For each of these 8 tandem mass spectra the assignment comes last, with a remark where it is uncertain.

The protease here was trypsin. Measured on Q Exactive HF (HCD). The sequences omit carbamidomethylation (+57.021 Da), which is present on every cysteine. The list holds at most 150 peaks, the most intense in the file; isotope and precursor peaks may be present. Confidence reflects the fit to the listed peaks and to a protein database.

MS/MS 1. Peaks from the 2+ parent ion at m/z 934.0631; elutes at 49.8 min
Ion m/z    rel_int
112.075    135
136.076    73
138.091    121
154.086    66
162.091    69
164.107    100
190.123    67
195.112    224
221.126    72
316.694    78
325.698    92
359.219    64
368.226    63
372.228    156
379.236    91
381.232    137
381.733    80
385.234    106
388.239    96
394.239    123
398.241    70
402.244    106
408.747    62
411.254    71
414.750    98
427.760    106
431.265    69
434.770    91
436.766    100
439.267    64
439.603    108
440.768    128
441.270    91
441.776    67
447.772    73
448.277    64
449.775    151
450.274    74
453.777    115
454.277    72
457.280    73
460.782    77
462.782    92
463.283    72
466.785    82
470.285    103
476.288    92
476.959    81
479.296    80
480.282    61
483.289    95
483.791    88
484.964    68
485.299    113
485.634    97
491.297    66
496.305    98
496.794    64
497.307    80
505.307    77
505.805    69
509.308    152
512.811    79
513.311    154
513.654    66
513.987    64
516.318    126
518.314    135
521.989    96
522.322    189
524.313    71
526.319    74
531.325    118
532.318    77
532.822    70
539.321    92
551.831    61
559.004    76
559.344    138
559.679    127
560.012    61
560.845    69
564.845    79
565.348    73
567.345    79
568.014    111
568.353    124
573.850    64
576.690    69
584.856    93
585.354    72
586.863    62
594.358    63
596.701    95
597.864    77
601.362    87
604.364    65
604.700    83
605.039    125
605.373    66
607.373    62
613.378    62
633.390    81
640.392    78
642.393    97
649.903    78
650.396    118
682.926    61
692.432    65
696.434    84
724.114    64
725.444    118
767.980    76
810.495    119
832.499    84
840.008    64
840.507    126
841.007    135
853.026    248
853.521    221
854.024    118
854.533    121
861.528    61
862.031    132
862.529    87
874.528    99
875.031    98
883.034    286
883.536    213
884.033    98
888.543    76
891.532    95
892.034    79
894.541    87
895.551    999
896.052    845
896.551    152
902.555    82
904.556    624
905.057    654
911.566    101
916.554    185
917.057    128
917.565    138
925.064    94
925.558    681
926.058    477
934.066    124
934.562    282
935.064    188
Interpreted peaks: -
Candidate sequences: unknown

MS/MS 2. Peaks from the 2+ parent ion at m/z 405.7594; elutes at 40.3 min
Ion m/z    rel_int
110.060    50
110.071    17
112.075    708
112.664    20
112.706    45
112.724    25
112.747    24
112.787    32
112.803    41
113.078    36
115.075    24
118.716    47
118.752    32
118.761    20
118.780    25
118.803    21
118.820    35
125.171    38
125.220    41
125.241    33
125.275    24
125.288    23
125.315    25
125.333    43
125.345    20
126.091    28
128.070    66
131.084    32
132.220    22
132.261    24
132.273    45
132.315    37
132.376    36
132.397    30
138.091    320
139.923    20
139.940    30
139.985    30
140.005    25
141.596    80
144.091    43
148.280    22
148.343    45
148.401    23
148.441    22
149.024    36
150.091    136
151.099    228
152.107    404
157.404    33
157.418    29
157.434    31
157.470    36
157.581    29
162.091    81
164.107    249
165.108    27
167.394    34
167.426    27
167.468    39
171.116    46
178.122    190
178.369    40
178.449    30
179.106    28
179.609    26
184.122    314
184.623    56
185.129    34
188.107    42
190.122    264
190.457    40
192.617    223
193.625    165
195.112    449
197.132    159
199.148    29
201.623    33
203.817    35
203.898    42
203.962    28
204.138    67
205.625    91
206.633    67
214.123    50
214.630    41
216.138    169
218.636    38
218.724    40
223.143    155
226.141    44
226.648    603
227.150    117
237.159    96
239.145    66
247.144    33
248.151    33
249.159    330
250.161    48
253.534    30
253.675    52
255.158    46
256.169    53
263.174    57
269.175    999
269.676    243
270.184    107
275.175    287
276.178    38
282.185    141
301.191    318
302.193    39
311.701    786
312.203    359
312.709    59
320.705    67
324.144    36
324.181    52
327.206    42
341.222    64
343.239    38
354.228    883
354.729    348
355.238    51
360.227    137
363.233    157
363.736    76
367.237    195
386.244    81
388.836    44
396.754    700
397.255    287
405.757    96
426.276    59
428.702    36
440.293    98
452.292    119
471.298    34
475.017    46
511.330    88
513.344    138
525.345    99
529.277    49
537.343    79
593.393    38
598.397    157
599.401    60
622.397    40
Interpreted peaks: -
Candidate sequences: unidentified

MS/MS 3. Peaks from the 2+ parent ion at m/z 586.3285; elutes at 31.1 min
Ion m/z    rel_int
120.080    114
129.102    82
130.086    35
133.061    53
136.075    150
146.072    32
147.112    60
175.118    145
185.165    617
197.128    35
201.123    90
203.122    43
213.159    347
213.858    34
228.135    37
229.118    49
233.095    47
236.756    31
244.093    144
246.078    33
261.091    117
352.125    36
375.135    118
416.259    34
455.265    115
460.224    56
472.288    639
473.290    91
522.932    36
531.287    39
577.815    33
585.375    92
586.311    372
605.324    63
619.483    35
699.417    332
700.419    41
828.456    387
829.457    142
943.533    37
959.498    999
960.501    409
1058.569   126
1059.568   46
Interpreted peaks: 175.118 y1+ +R | 472.288 y4+ +PTV | 699.417 y6+ +NI | 828.456 y7+ +E | 959.498 y8+ +M | 1058.569 y9+ +V | 213.159 b2+ +IV | 455.265 y4-NH3+ | 185.165 a2+ | 577.815 prec-NH3++ | 201.123 int. TV | 228.135 int. NI | 233.095 int. ME-CO | 244.093 int. EN | 261.091 int. ME | 375.135 int. MEN | 473.290 y4+ isotope | 700.419 y6+ isotope | 829.457 y7+ isotope | 960.501 y8+ isotope | 1059.568 y9+ isotope
Candidate sequences: {"IVMENIPTVR": "near certain, 98%"}
Formula: C51H90N14O15S
Theoretical neutral mass: 1170.6431 Da
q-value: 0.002

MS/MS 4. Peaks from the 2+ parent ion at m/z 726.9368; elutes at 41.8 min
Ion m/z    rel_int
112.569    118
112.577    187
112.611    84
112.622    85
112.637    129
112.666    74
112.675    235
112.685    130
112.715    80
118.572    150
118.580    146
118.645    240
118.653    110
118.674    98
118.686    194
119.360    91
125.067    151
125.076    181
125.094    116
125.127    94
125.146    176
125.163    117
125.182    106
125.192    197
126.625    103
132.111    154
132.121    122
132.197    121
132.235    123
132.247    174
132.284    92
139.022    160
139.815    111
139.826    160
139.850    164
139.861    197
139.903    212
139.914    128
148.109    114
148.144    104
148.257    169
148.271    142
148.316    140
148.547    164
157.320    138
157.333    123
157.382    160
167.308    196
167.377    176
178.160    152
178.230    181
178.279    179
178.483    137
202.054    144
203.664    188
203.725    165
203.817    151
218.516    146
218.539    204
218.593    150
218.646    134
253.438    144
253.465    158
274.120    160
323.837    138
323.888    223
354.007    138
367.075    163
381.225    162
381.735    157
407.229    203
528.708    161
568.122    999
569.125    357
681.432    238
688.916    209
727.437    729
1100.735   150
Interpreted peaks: -
Candidate sequences: none found

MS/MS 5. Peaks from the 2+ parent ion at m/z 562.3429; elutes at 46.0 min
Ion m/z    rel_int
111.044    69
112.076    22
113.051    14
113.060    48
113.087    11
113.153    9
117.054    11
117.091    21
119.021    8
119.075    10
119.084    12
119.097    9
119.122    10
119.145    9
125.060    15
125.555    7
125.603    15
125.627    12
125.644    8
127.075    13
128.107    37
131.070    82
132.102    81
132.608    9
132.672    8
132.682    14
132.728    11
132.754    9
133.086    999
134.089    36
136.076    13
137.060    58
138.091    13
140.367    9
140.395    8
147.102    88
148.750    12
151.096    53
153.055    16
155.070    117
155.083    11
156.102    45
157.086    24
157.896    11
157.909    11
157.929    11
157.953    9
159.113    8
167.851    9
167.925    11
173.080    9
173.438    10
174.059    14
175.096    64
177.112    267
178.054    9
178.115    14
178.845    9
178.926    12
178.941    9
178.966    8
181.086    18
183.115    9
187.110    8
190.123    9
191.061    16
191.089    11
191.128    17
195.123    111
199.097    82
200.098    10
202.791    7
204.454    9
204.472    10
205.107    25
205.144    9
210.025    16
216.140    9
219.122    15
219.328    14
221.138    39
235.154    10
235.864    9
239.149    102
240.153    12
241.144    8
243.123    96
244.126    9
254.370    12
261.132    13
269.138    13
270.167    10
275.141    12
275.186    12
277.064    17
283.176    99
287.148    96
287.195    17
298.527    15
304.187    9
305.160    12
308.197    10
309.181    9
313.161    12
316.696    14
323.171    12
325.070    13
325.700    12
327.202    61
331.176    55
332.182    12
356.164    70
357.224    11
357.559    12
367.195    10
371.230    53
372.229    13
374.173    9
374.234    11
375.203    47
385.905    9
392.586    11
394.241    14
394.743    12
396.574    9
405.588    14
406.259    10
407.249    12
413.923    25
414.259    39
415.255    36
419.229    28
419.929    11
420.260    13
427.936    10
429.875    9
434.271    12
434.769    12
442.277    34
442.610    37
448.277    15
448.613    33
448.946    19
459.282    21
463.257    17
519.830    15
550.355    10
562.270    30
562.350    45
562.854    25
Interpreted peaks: -
Candidate sequences: unassigned

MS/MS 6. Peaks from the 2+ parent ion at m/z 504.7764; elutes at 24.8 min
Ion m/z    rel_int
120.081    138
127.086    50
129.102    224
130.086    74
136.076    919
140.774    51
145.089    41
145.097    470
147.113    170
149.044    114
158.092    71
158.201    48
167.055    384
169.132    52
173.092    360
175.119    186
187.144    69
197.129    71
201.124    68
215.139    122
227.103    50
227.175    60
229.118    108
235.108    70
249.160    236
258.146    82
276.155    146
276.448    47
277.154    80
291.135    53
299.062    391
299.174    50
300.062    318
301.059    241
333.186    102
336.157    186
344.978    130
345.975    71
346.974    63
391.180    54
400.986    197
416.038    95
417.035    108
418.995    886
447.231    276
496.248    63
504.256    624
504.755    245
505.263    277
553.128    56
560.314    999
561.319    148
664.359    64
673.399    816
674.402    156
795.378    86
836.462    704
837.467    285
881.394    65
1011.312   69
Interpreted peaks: 175.119 y1+ +R | 333.186 y3+ +AS | 447.231 y4+ +N | 560.314 y5+ +I | 673.399 y6+ +I | 836.462 y7+ +Y | 173.092 b2+ +TA | 336.157 b3+ +Y | 158.092 y1-NH3+ | 145.097 a2+ | 227.175 int. II | 235.108 int. AY | 249.160 int. YI-CO | 277.154 int. YI | 299.174 int. INA | 136.076 imm. Y | 561.319 y5+ isotope | 674.402 y6+ isotope | 837.467 y7+ isotope
Candidate sequences: {"TAYIINASR": "very likely, 95%"}
Formula: C44H73N13O14
Theoretical neutral mass: 1007.5400 Da
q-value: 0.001

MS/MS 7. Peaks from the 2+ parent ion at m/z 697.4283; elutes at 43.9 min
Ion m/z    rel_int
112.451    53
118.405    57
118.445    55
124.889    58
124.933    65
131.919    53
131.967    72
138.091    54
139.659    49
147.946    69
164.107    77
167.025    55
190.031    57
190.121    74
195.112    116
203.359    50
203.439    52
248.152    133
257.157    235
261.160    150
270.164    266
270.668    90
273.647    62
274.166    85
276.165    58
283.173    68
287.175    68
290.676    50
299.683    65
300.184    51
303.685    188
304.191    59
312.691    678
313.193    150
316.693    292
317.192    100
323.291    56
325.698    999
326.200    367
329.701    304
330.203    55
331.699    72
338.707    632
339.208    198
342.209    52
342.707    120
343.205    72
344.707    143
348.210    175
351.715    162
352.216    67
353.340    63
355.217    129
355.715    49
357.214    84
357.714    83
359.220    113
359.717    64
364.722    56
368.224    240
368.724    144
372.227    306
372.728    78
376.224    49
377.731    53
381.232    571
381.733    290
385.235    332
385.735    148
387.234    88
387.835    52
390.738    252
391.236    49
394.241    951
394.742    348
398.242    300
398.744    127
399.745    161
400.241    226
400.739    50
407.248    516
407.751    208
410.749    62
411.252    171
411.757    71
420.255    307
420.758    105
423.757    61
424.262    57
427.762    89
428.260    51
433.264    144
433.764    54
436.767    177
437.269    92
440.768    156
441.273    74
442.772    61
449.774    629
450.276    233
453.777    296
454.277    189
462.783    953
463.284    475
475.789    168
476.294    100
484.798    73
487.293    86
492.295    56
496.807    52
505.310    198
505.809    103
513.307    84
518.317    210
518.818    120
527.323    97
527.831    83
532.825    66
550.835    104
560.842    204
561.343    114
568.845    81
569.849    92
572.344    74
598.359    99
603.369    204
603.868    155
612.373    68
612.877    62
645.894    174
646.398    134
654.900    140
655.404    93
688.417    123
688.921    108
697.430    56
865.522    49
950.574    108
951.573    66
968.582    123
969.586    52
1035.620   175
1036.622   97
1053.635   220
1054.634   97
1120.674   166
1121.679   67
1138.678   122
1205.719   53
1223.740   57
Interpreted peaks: -
Candidate sequences: no peptide assigned

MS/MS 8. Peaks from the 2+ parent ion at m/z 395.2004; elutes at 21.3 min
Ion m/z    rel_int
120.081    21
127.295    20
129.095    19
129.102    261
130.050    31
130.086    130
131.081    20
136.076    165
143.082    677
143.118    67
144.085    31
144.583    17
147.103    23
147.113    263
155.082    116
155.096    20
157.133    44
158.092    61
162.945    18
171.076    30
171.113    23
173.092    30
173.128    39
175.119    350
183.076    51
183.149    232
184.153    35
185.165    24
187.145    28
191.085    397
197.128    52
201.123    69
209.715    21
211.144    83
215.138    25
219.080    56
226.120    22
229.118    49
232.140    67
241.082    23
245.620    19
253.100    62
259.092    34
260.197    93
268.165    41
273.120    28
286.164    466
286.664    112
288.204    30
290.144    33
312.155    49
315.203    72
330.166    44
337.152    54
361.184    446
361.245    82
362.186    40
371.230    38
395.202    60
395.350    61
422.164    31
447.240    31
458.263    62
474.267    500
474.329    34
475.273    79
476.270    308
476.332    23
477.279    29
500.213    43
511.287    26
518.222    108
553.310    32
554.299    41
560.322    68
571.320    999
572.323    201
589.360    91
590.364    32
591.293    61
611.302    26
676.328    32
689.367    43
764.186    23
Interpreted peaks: 175.119 y1+ +R | 290.144 y2+ +D | 361.184 y3+ +A | 474.267 y4+ +L | 571.320 y5+ +P | 286.164 y5++ | 219.080 b2+ +SM | 158.092 y1-NH3+ | 273.120 y2-NH3+ | 553.310 y5-H2O+ | 554.299 y5-NH3+ | 191.085 a2+ | 395.202 prec++ | 183.149 int. PL-CO | 211.144 int. PL | 184.153 int. PL-CO isotope | 286.664 y5++ isotope | 362.186 y3+ isotope | 475.273 y4+ isotope | 572.323 y5+ isotope
Candidate sequences: {"SMPLADR": "very likely, 90%"}
Formula: C32H56N10O11S
Theoretical neutral mass: 788.3851 Da
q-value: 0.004